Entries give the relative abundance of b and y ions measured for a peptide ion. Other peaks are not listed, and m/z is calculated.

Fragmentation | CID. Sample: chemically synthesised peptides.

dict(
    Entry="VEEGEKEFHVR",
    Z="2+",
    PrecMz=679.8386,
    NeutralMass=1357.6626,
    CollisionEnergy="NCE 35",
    masses=[229.118,274.187,358.161,401.185,408.230,411.246,415.182,472.751,501.262,543.249,544.225,558.315,565.783,592.783,630.304,672.320,687.357,801.362,815.452,944.495,948.431,1001.516,1085.490,1130.559,1184.558],
    heights=[58,58,29,43,72,174,29,29,377,58,87,435,1000,29,232,58,304,130,464,87,72,246,290,174,159],
    ion=["b2","y2","b3","b7++","y6++","y3","b4","y7++","y8++","b9++","b5","y4","y9++","b10++","y10++","b6","y5","b7","y6","y7","b8","y8","b9","y9","b10"]
)

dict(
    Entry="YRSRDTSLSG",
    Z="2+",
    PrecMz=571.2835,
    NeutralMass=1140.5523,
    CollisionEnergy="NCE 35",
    masses=[276.155,320.172,339.670,390.193,407.204,411.701,433.709,464.235,489.752,533.767,563.305,678.332,735.363,779.379,822.395],
    heights=[20,60,1000,80,60,30,30,130,120,150,310,180,30,10,140],
    ion=["y3","b2","b5++","b6++","b3","y8++","b7++","y5","y9++","b9++","b4","b5","y7","b6","y8"]
)

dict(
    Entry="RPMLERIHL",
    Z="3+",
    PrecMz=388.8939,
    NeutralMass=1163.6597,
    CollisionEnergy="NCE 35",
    masses=[132.102,254.161,269.161,382.245,392.218,448.760,456.260,498.286,504.787,517.290,627.328,667.389],
    heights=[40,40,40,20,70,120,20,10,50,1000,20,10],
    ion=["y1","b2","y2","y3","b6++","b7++","y7++","b4","y8++","b8++","b5","y5"]
)

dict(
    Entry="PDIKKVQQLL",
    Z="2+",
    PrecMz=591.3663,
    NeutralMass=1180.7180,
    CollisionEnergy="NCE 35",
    masses=[213.087,245.186,326.171,341.218,373.245,405.248,454.266,469.277,485.326,501.303,525.819,542.840,582.361,600.372,681.429,728.466,809.488,856.561,937.547,969.646,1050.631,1084.672],
    heights=[110,30,100,10,40,30,40,90,580,30,1000,250,770,30,80,80,80,80,40,70,20,10],
    ion=["b2","y2","b3","b6++","y3","b7++","b4","b8++","y8++","y4","b9++","y9++","b5","y5","b6","y6","b7","y7","b8","y8","b9","y9"]
)

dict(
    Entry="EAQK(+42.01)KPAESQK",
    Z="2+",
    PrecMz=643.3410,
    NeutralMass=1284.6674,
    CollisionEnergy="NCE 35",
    masses=[275.171,329.146,362.203,398.222,479.272,499.251,543.301,578.820,627.346,659.336,787.431,924.479,957.536,1011.511,1139.569],
    heights=[30,210,140,30,60,170,100,510,220,1000,550,230,220,110,80],
    ion=["y2","b3","y3","b7++","y8++","b4","y9++","y10++","b5","y6","y7","b8","y8","b9","b10"]
)

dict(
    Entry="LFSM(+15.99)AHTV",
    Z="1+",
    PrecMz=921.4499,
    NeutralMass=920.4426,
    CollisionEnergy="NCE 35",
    masses=[356.193,427.230,495.227,566.264,574.265,661.297,703.323,804.371,808.366],
    heights=[120,30,10,40,50,180,740,1000,20],
    ion=["y3","y4","b4","b5","y5","y6","b6","b7","y7"]
)

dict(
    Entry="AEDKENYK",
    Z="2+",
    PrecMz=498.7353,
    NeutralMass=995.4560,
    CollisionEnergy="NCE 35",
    masses=[147.113,201.087,277.134,310.176,316.114,341.182,398.695,424.219,425.682,444.209,463.217,553.262,573.251,681.357,687.294,796.384,850.358],
    heights=[30,120,10,60,70,100,1000,120,30,40,90,170,60,150,50,400,110],
    ion=["y1","b2","y4++","y2","b3","y5++","y6++","y3","b7++","b4","y7++","y4","b5","y5","b6","y6","b7"]
)

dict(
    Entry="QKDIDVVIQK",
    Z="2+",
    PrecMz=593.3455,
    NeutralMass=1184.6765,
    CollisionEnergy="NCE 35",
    masses=[388.255,487.324,586.392,701.419,929.530],
    heights=[333,667,1000,667,1000],
    ion=["y3","y4","y5","y6","y8"]
)

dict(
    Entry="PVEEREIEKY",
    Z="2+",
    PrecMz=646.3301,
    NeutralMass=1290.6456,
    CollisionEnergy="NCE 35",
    masses=[197.128,310.176,326.171,370.682,419.227,427.224,439.219,455.214,483.748,491.746,548.269,552.303,555.793,597.804,611.315,681.345,740.357,837.446,853.441,966.489,982.484,1095.532,1110.579,1194.600],
    heights=[50,160,60,20,20,40,50,50,20,130,110,90,870,110,90,20,140,80,450,100,1000,160,70,20],
    ion=["b2","y2","b3","b6++","y6++","b7++","y3","b4","y7++","b8++","y8++","y4","b9++","y9++","b5","y5","b6","y6","b7","y7","b8","y8","b9","y9"]
)

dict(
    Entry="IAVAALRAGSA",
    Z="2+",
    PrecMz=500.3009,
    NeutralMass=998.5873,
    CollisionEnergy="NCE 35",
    masses=[177.087,185.128,231.127,234.108,284.197,287.669,305.146,323.188,355.234,358.706,383.750,408.240,412.261,426.271,443.759,455.777,461.247,539.355,574.331,645.368,695.456,716.405,766.493,815.473,823.515,886.510,910.547],
    heights=[100,350,30,40,460,40,170,30,320,20,90,580,120,620,190,950,600,330,720,710,510,1000,180,640,340,70,40],
    ion=["y2","b2","y5++","y3","b3","y6++","y4","y7++","b4","y8++","b8++","y9++","b9++","b5","y10++","b10++","y5","b6","y6","y7","b7","y8","b8","y9","b9","y10","b10"]
)

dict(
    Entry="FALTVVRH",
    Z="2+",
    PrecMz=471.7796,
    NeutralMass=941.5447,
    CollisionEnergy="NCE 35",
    masses=[156.077,219.113,255.661,306.185,312.178,332.197,362.727,394.245,398.245,411.246,433.245,510.315,532.313,611.362,631.381,724.446,787.482,795.484],
    heights=[440,410,20,70,180,240,810,100,230,590,200,570,110,1000,30,400,600,40],
    ion=["y1","b2","y4++","y5++","y2","b3","y6++","b7++","y7++","y3","b4","y4","b5","y5","b6","y6","b7","y7"]
)

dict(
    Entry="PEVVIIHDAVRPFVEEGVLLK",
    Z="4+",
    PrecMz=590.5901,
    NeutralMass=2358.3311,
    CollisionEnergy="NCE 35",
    masses=[187.144,227.103,236.678,260.197,326.171,329.710,373.281,394.232,394.737,410.572,425.239,429.587,442.922,443.766,452.250,462.610,472.349,486.289,487.769,491.945,517.300,524.631,524.968,529.371,537.303,538.324,567.982,570.318,608.012,610.996,615.354,630.004,643.877,645.707,651.408,658.413,663.880,678.730,693.411,700.721,711.753,728.930,737.414,738.416,754.767,786.948,787.456,788.466,851.470,854.973,886.524,903.493,911.515,915.991,944.502,968.057,994.036,1017.591,1033.593,1050.578,1067.125,1130.646,1131.646],
    heights=[10,150,10,30,110,20,30,70,60,30,90,20,40,60,90,60,30,30,20,60,60,60,70,100,80,160,170,580,160,80,170,180,50,310,120,120,190,340,160,50,1000,380,50,70,350,720,290,70,50,420,30,10,220,30,220,160,220,50,20,100,10,20,10],
    ion=["y3++","b2","y4++","y2","b3","y6++","y3","y7++","b7++","b11+++","b4","y11+++","b12+++","y8++","b8++","y12+++","y4","y13+++","b9++","b13+++","y9++","y14+++","b14+++","y5","b10++","b5","b15+++","y15+++","y16+++","b16+++","b11++","b17+++","y11++","y17+++","b6","y6","b12++","y18+++","y12++","b19+++","y19+++","y13++","b13++","b20+++","y20+++","b14++","y7","b7","b15++","y15++","y8","b8","y16++","b16++","b17++","y17++","b18++","y18++","y9","b19++","y19++","y10","y20++"]
)

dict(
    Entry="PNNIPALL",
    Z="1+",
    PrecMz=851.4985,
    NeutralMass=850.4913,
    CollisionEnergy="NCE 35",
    masses=[326.146,413.276,439.230,526.360,536.283,607.320,640.403,720.404],
    heights=[320,550,800,50,40,130,20,1000],
    ion=["b3","y4","b4","y5","b5","b6","y6","b7"]
)